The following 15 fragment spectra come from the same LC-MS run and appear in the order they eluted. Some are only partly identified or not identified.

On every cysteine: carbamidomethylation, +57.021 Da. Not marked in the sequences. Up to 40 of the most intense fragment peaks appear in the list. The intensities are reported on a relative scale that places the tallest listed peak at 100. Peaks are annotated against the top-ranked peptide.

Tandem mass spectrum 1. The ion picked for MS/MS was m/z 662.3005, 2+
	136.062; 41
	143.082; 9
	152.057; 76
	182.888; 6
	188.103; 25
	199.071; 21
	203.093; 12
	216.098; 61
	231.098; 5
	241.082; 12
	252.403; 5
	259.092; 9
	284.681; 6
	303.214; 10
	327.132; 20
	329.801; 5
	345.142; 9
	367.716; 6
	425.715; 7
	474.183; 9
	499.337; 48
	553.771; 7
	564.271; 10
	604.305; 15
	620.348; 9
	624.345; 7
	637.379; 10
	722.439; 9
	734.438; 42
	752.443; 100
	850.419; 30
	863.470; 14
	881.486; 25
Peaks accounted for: 303.214 -> y2 +RK, 499.337 -> y4 +PV, 850.419 -> y7 +PSS[Phospho], 425.715 -> y7^2, 216.098 -> b2 +NT, 345.142 -> b3 +E, 474.183 -> b4 +E, 284.681 -> y5-H3PO4^2, 752.443 -> y7-H3PO4, 881.486 -> y8-H3PO4, 199.071 -> b2-NH3, 327.132 -> b3-H2O, 188.103 -> a2, 231.098 -> internal-TE, 241.082 -> internal-EE-H2O, 259.092 -> internal-EE
Candidate sequences:
- NTEEPSS[Phospho]PVRK, high
- NTEEPS[Phospho]SPVRK, very low
Positional isomers that this scan does not fully resolve.
PTMs: phosphorylation on S7
Calculated mass: 1322.5868 Da
Explained intensity: 58%
Cleavages seen: 5 of 10
Taxon: Mus musculus
Precursor neutral mass: 1322.586 Da

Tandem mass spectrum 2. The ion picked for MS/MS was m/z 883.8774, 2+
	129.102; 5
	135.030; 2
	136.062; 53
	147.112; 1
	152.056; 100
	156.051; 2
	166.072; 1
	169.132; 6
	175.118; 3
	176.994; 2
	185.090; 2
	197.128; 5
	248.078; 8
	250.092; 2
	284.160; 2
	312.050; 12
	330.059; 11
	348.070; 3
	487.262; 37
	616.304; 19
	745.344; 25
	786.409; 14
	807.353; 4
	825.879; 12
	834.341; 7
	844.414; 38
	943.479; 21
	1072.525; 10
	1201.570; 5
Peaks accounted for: 175.118 -> y1 +R, 487.262 -> y4 +PQS, 616.304 -> y5 +E, 745.344 -> y6 +E, 844.414 -> y7 +V, 943.479 -> y8 +V, 1072.525 -> y9 +E, 1201.570 -> y10 +E, 834.341 -> y14^2, 197.128 -> b2 +VP, 284.160 -> b3 +S, 169.132 -> a2, 185.090 -> internal-PS
Candidate sequences:
- VPSS[Phospho]DEEVVEEPQSR, high
- VPS[Phospho]SDEEVVEEPQSR, very low
Positional isomers that this scan does not fully resolve.
PTMs: phosphorylation on S4
Calculated mass: 1765.7408 Da
Explained intensity: 44%
Cleavages seen: 11 of 14
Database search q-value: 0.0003
Taxon: Mus musculus
Precursor neutral mass: 1765.740 Da

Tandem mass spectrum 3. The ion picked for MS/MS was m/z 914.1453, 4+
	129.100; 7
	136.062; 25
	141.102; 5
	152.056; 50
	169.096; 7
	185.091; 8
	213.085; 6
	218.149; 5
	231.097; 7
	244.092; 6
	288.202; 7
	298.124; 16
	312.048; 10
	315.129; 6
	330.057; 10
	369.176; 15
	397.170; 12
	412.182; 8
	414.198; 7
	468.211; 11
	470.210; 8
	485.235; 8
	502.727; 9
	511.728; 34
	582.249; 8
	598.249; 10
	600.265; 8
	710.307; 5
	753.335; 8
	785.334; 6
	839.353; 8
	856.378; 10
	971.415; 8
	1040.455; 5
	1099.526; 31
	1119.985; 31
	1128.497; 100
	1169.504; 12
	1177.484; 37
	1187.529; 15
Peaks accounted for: 218.149 -> y2 +AK, 1177.484 -> y21^2, 785.334 -> y21^3, 315.129 -> b3 +QAD, 414.198 -> b4 +V, 485.235 -> b5 +A, 600.265 -> b6 +D, 856.378 -> b8 +QQ, 1187.529 -> b11 +TTE, 1099.526 -> y10-H3PO4, 1128.497 -> y21-H3PO4^2, 397.170 -> b4-NH3, 468.211 -> b5-NH3, 582.249 -> b6-H2O, 710.307 -> b7-H2O, 839.353 -> b8-NH3, 1040.455 -> b10-H2O, 1169.504 -> b11-H2O, 141.102 -> internal-PA-CO, 169.096 -> internal-PA, 185.091 -> internal-SP, 213.085 -> internal-TE-H2O, 231.097 -> internal-TE, 244.092 -> internal-DQ, 412.182 -> internal-PAEN, 598.249 -> internal-PAENGE
Candidate sequences:
- QADVADQQTTELPAENGETENQSPAS[Phospho]EEEKEAK, moderate
- QADVADQQTTELPAENGETENQS[Phospho]PASEEEKEAK, very low
Positional isomers that this scan does not fully resolve.
Taxon: Mus musculus
Precursor neutral mass: 3652.552 Da

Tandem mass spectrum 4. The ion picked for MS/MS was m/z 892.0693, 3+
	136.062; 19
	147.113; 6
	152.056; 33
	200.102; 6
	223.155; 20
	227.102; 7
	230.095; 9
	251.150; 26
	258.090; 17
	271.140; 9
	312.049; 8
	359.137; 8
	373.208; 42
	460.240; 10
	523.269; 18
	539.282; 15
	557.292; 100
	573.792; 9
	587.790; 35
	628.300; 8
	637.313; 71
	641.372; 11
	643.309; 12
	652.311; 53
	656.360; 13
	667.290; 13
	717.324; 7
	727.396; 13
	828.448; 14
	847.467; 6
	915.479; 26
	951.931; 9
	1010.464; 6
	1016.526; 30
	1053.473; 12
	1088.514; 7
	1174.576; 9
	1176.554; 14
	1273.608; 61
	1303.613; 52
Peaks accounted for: 147.113 -> y1 +K, 373.208 -> y3 +PE, 460.240 -> y4 +S, 557.292 -> y5 +P, 656.360 -> y6 +V, 727.396 -> y7 +A, 828.448 -> y8 +T, 915.479 -> y9 +S, 1016.526 -> y10 +T, 1176.554 -> y11 +C, 1273.608 -> y12 +P, 637.313 -> y12^2, 251.150 -> b2 +HI, 847.467 -> b7, 539.282 -> y5-H2O, 628.300 -> y12-H2O^2, 523.269 -> b9-H3PO4^2, 1174.576 -> b10-H3PO4, 587.790 -> b10-H3PO4^2, 1303.613 -> b11-H3PO4, 652.311 -> b11-H3PO4^2, 1010.464 -> b18-H3PO4^2, 223.155 -> a2, 227.102 -> internal-EP, 230.095 -> internal-PC-CO, 258.090 -> internal-PC, 359.137 -> internal-PCT
Candidate sequences:
- HIKEEPLS[Phospho]EEEPCTSTAVPSPEK, very high
PTMs: phosphorylation on S8
Calculated mass: 2673.1881 Da
Explained intensity: 82%
Cleavages seen: 13 of 22
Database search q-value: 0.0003
Taxon: Mus musculus
Precursor neutral mass: 2673.186 Da

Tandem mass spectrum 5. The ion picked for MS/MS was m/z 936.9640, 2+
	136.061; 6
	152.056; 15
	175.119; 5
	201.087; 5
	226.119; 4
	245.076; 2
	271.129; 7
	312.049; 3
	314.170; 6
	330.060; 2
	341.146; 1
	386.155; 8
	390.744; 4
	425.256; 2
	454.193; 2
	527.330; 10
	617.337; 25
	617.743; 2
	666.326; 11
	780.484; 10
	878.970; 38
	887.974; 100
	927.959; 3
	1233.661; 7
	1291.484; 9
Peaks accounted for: 175.119 -> y1 +R, 527.330 -> y5, 780.484 -> y7 +PR, 666.326 -> y12^2, 201.087 -> b2 +EA, 314.170 -> b3 +L, 425.256 -> y8-H3PO4^2, 1233.661 -> y12-H3PO4, 617.337 -> y12-H3PO4^2, 887.974 -> precursor-H3PO4^2, 927.959 -> precursor-H2O^2
Candidate sequences:
- EALVEPASES[Phospho]PRPALAR, high
PTMs: phosphorylation on S10
Calculated mass: 1871.9142 Da
Explained intensity: 64%
Cleavages seen: 6 of 16
Taxon: Mus musculus
Precursor neutral mass: 1871.913 Da

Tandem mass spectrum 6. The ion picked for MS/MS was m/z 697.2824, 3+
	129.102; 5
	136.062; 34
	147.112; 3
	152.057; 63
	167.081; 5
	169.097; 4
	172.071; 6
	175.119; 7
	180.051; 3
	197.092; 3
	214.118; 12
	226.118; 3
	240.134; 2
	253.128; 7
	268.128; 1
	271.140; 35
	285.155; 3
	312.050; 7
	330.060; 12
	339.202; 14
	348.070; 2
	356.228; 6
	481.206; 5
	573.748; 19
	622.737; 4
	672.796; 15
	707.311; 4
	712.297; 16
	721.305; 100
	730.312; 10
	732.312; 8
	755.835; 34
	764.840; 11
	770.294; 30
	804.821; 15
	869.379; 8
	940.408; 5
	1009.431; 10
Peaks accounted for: 175.119 -> y1 +R, 732.312 -> y5, 869.379 -> y6 +H, 940.408 -> y7 +A, 622.737 -> y9^2 +HS[Phospho], 214.118 -> b2 +VN, 271.140 -> b3 +G, 1009.431 -> y8-H3PO4, 573.748 -> y9-H3PO4^2, 672.796 -> y11-H3PO4^2, 804.821 -> y13-H3PO4^2, 197.092 -> b2-NH3, 253.128 -> b3-H2O, 285.155 -> internal-NGL
Candidate sequences:
- VNGLPS[Phospho]PTHS[Phospho]AHCSFYR, very high
PTMs: phosphorylation on S6 and phosphorylation on S10
Calculated mass: 2088.8278 Da
Explained intensity: 28%
Cleavages seen: 7 of 16
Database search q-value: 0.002
Taxon: Mus musculus
Precursor neutral mass: 2088.825 Da

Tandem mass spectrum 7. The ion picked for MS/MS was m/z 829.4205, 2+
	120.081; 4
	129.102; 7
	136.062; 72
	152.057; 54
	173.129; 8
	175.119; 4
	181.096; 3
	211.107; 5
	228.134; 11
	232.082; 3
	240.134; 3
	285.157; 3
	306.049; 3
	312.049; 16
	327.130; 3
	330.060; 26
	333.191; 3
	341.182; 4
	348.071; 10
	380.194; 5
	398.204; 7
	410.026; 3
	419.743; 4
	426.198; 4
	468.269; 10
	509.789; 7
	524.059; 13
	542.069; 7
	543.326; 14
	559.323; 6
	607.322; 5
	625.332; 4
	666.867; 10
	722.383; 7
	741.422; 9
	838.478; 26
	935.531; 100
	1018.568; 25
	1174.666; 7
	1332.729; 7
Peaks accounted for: 175.119 -> y1 +R, 333.191 -> y3 +GT, 543.326 -> y5 +PL, 741.422 -> y7 +PT, 838.478 -> y8 +P, 419.743 -> y8^2, 935.531 -> y9 +P, 468.269 -> y9^2, 228.134 -> b2 +VQ, 285.157 -> b3 +G, 1018.568 -> y10-H3PO4, 509.789 -> y10-H3PO4^2, 559.323 -> y11-H3PO4^2, 1174.666 -> y12-H3PO4, 1332.729 -> y14-H3PO4, 666.867 -> y14-H3PO4^2, 211.107 -> b2-NH3, 426.198 -> b5-NH3, 625.332 -> b7-H3PO4, 722.383 -> b8-H3PO4
Candidate sequences:
- VQGTGVT[Phospho]PPPTPLGTR, very high
PTMs: phosphorylation on T7
Calculated mass: 1656.8236 Da
Explained intensity: 51%
Cleavages seen: 8 of 15
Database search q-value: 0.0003
Taxon: Mus musculus
Precursor neutral mass: 1656.826 Da

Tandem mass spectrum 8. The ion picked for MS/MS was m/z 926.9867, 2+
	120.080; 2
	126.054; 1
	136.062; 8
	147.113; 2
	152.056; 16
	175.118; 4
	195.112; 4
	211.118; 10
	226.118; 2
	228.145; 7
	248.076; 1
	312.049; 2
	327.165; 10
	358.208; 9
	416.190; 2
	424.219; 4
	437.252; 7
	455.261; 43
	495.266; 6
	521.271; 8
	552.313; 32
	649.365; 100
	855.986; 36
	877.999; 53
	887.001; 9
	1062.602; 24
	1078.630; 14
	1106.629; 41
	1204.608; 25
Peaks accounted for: 147.113 -> y1 +K, 358.208 -> y4 +PGG, 455.261 -> y5 +P, 552.313 -> y6 +P, 649.365 -> y7 +P, 228.145 -> b2 +AR, 1204.608 -> b12, 211.118 -> b2-NH3, 495.266 -> b5-H2O, 1106.629 -> b12-H3PO4, 877.999 -> precursor-H3PO4^2, 195.112 -> internal-PP
Candidate sequences:
- ARPTSAGGLS[Phospho]LLPPPPGGK, low
- ARPTS[Phospho]AGGLSLLPPPPGGK, very low
- ARPT[Phospho]SAGGLSLLPPPPGGK, very low
Positional isomers that this scan does not fully resolve.
Taxon: Mus musculus
Precursor neutral mass: 1851.959 Da

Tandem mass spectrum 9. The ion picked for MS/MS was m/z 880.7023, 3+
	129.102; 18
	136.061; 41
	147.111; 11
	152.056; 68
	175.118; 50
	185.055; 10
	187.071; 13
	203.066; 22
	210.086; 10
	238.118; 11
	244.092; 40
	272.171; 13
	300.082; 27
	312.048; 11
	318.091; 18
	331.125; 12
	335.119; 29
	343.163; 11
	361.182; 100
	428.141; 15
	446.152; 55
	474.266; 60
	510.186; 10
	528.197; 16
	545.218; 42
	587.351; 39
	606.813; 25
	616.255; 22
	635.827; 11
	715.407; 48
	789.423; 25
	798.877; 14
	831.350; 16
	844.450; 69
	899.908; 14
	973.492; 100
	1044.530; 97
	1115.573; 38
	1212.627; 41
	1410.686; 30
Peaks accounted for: 175.118 -> y1 +R, 361.182 -> y3 +GE, 474.266 -> y4 +L, 587.351 -> y5 +L, 715.407 -> y6 +Q, 844.450 -> y7 +E, 973.492 -> y8 +E, 1044.530 -> y9 +A, 1115.573 -> y10 +A, 1212.627 -> y11 +P, 606.813 -> y11^2, 203.066 -> b2 +DS, 318.091 -> b3 +D, 446.152 -> b4 +Q, 545.218 -> b5 +V, 616.255 -> b6 +A, 831.350 -> b8 +QS, 1410.686 -> y13-H3PO4, 798.877 -> y15-H3PO4^2, 899.908 -> y17-H3PO4^2, 185.055 -> b2-H2O, 300.082 -> b3-H2O, 428.141 -> b4-H2O, 528.197 -> b5-NH3, 187.071 -> internal-GE, 244.092 -> internal-DQ, 331.125 -> internal-SDQ, 343.163 -> internal-DQV
Candidate sequences:
- DSDQVAQSDGEES[Phospho]PAAEEQLLGER, very high
PTMs: phosphorylation on S13
Calculated mass: 2639.0872 Da
Explained intensity: 80%
Cleavages seen: 16 of 23
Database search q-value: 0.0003
Taxon: Mus musculus
Precursor neutral mass: 2639.085 Da

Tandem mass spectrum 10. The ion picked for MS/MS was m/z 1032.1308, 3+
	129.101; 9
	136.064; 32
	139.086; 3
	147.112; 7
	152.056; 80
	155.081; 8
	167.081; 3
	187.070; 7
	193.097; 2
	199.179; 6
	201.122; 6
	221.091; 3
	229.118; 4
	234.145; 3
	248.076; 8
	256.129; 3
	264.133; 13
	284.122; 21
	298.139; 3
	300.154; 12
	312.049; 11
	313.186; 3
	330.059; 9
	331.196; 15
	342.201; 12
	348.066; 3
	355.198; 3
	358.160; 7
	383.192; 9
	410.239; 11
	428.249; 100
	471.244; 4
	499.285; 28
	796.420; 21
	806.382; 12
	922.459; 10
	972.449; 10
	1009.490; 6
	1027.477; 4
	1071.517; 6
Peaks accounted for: 147.112 -> y1 +K, 234.145 -> y2 +S, 331.196 -> y3 +P, 428.249 -> y4 +P, 499.285 -> y5 +A, 796.420 -> y8 +PAE, 342.201 -> b3 +LID, 972.449 -> b9, 1071.517 -> b10 +V, 129.101 -> y1-H2O, 313.186 -> y3-H2O, 410.239 -> y4-H2O, 922.459 -> y10-H3PO4, 1009.490 -> y11-H3PO4, 806.382 -> y17-H3PO4^2, 199.179 -> a2, 155.081 -> internal-PG, 187.070 -> internal-AD, 193.097 -> internal-GY-CO, 201.122 -> internal-ID-CO, 221.091 -> internal-GY, 229.118 -> internal-ID, 284.122 -> internal-PGE, 298.139 -> internal-PAE, 358.160 -> internal-DLE, 383.192 -> internal-PGEV, 471.244 -> internal-IDLE
Candidate sequences:
- LIDLEDSADVGEQPGEVGYSGS[Phospho]PAEAPPSK, high
- LIDLEDSADVGEQPGEVGYS[Phospho]GSPAEAPPSK, very low
Positional isomers that this scan does not fully resolve.
PTMs: phosphorylation on S22
Calculated mass: 3093.3704 Da
Explained intensity: 65%
Cleavages seen: 9 of 29
Taxon: Mus musculus
Precursor neutral mass: 3093.371 Da

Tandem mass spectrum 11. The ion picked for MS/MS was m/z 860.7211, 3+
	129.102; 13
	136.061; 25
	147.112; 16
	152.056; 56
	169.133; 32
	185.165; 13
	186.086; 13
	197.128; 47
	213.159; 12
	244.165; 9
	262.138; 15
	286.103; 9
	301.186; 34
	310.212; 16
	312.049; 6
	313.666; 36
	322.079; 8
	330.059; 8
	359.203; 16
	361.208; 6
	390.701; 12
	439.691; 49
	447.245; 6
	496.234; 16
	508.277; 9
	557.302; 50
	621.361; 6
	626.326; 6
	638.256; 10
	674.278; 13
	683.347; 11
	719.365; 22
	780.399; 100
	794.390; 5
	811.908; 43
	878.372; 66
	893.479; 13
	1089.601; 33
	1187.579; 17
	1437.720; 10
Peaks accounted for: 359.203 -> y3 +PSR, 557.302 -> y5 +PT, 878.372 -> y8 +PGS[Phospho], 439.691 -> y8^2, 496.234 -> y9^2 +L, 1187.579 -> y11 +PV, 674.278 -> b6, 626.326 -> y6-H3PO4, 313.666 -> y6-H3PO4^2, 683.347 -> y7-H3PO4, 780.399 -> y8-H3PO4, 390.701 -> y8-H3PO4^2, 893.479 -> y9-H3PO4, 447.245 -> y9-H3PO4^2, 1089.601 -> y11-H3PO4, 286.103 -> b3-H2O, 169.133 -> internal-PV-CO, 185.165 -> internal-VL-CO, 197.128 -> internal-PV, 213.159 -> internal-VL, 310.212 -> internal-PVL, 322.079 -> internal-PGS[Phospho]
Candidate sequences:
- ESSPSWSTDSSLEPVLPGS[Phospho]PTPSR, high
PTMs: phosphorylation on S19
Calculated mass: 2579.1429 Da
Explained intensity: 65%
Cleavages seen: 6 of 23
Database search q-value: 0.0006
Taxon: Mus musculus
Precursor neutral mass: 2579.141 Da

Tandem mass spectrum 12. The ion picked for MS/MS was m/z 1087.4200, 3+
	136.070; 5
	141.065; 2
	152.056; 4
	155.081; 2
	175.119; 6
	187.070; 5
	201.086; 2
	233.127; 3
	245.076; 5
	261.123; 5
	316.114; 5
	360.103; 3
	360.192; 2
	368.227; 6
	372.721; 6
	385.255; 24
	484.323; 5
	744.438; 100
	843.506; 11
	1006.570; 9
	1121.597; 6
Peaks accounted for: 175.119 -> y1 +R, 385.255 -> y3 +PL, 484.323 -> y4 +V, 744.438 -> y6 +PY, 372.721 -> y6^2, 843.506 -> y7 +V, 1006.570 -> y8 +Y, 1121.597 -> y9 +D, 187.070 -> b2 +AD, 316.114 -> b3 +E, 368.227 -> y3-NH3, 201.086 -> internal-EA, 233.127 -> internal-PY-CO, 245.076 -> internal-DE, 261.123 -> internal-PY, 360.103 -> internal-DED, 360.192 -> internal-YVP
Candidate sequences:
- ADEATAGGS[Phospho]RS[Phospho]EDEDEDDEDYVPYVPLR, very low
- ADEAT[Phospho]AGGSRS[Phospho]EDEDEDDEDYVPYVPLR, very low
- ADEAT[Phospho]AGGS[Phospho]RSEDEDEDDEDYVPYVPLR, very low
Positional isomers that this scan does not fully resolve.
Taxon: Mus musculus
Precursor neutral mass: 3259.238 Da

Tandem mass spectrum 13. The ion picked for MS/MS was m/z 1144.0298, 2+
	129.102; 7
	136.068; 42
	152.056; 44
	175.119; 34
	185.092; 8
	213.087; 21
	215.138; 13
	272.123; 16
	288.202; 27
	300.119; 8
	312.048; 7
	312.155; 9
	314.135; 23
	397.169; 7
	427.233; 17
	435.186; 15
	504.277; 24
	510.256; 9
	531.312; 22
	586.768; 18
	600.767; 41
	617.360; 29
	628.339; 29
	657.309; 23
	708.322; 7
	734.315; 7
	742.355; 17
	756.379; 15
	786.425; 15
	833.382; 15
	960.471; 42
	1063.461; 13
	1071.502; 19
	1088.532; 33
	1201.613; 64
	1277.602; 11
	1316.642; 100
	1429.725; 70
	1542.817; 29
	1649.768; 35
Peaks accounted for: 531.312 -> y5, 786.425 -> y8 +PSA, 1649.768 -> y16, 129.102 -> y1-H2O, 427.233 -> b4-H3PO4
Candidate sequences:
- IPS[Phospho]FLPNSDEFSSPSAPSVTK, low
- IPSFLPNSDEFSS[Phospho]PSAPSVTK, very low
Positional isomers that this scan does not fully resolve.
Precursor neutral mass: 2286.045 Da

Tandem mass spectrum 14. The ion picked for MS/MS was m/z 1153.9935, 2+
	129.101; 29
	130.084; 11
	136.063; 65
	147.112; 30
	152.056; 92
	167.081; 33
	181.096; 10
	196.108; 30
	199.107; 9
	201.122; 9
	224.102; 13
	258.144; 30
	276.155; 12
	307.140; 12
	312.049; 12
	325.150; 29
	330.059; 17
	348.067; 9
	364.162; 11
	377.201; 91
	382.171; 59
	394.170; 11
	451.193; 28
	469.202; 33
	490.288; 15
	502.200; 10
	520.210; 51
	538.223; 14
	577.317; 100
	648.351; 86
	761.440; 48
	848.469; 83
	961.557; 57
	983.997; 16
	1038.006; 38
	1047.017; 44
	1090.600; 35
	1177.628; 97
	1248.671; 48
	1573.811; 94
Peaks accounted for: 147.112 -> y1 +K, 276.155 -> y2 +E, 377.201 -> y3 +T, 490.288 -> y4 +L, 577.317 -> y5 +S, 648.351 -> y6 +A, 761.440 -> y7 +L, 848.469 -> y8 +S, 961.557 -> y9 +L, 1090.600 -> y10 +E, 1177.628 -> y11 +S, 1248.671 -> y12 +A, 1573.811 -> y15 +PNN, 129.101 -> y1-H2O, 130.084 -> y1-NH3, 258.144 -> y2-H2O, 224.102 -> b3-H3PO4, 325.150 -> b4-H3PO4, 382.171 -> b5-H3PO4, 469.202 -> b6-H3PO4, 181.096 -> internal-PT-H2O, 199.107 -> internal-PT, 201.122 -> internal-LS
Candidate sequences:
- GS[Phospho]PTGSS[Phospho]PNNASELSLASLTEK, moderate
- GSPT[Phospho]GSS[Phospho]PNNASELSLASLTEK, very low
- GSPTGS[Phospho]S[Phospho]PNNASELSLASLTEK, very low
Positional isomers that this scan does not fully resolve.
Taxon: Mus musculus
Precursor neutral mass: 2305.972 Da

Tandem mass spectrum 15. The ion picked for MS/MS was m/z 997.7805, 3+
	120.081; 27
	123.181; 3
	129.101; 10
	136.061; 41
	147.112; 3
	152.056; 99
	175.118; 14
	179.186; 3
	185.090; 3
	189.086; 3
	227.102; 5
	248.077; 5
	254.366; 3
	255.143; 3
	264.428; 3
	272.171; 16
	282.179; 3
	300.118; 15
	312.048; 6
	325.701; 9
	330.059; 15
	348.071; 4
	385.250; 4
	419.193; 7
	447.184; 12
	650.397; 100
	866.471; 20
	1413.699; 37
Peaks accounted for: 175.118 -> y1 +R, 272.171 -> y2 +P, 385.250 -> y3 +L, 650.397 -> y6 +PPA, 325.701 -> y6^2, 866.471 -> y8 +SE, 1413.699 -> y13, 255.143 -> y2-NH3, 185.090 -> internal-PS, 189.086 -> internal-TS, 227.102 -> internal-EP, 282.179 -> internal-PAL, 300.118 -> internal-PSD, 447.184 -> internal-FPSD, 120.081 -> imm(F)
Candidate sequences:
- KTS[Phospho]FDQDSDVDIFPSDFTSEPPALPR, very low
- KTSFDQDS[Phospho]DVDIFPSDFTSEPPALPR, very low
- KT[Phospho]SFDQDSDVDIFPSDFTSEPPALPR, very low
Positional isomers that this scan does not fully resolve.
Precursor neutral mass: 2990.320 Da

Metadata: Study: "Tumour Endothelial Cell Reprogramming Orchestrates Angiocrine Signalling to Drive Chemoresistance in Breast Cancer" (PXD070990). In terms of species, the sample is from Mus musculus. The study asks how doxorubicin-induced reprogramming of tumour endothelial cells alters angiocrine signalling and promotes chemoresistance in the MMTV-PyMT mouse breast cancer model. For phosphoproteomics, MMTV-PyMT tumour-derived cancer cells were primed with conditioned media from tumour endothelial cells treated with vehicle or doxorubicin, then treated with vehicle (PBS) or doxorubicin for 45 minutes or 2 days. Experimental condition: strain: MMTV-PyMT tumour-derived cancer cells; material: cultured tumour epithelial cells; time: 2 days; extract: phosphopeptides (TiO2 enrichment). Cleavage enzyme: trypsin. Acquired on Q Exactive.